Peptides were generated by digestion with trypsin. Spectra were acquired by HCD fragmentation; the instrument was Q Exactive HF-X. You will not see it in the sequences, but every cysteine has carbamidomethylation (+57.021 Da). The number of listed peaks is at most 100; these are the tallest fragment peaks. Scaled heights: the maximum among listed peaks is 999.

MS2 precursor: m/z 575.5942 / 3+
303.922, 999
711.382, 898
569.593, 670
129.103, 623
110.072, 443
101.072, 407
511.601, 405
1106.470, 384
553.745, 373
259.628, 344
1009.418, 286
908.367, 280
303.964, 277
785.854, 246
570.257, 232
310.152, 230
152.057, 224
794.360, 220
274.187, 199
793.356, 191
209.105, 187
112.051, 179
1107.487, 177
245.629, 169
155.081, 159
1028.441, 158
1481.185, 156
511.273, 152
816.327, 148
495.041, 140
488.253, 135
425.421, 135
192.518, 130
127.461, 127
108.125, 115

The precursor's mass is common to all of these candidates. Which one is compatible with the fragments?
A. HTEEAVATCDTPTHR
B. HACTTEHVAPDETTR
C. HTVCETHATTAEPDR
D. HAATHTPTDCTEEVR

Option: D; peptide: HAATHTPTDCTEEVR. The b and y ion matches total 1 for A, 2 for B, 1 for C and 10 for D.

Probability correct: 0.99
Peak identities: 110.072 Imm-H | 209.105 b2 | 259.628 b5^2 | 274.187 y2 | 310.152 b6^2 | 553.745 y9^2 | 569.593 parent-18^3 | 785.854 y14-17^2 | 793.356 y6 | 794.360 y14^2 | 908.367 y7 | 1009.418 y8 | 1106.470 y9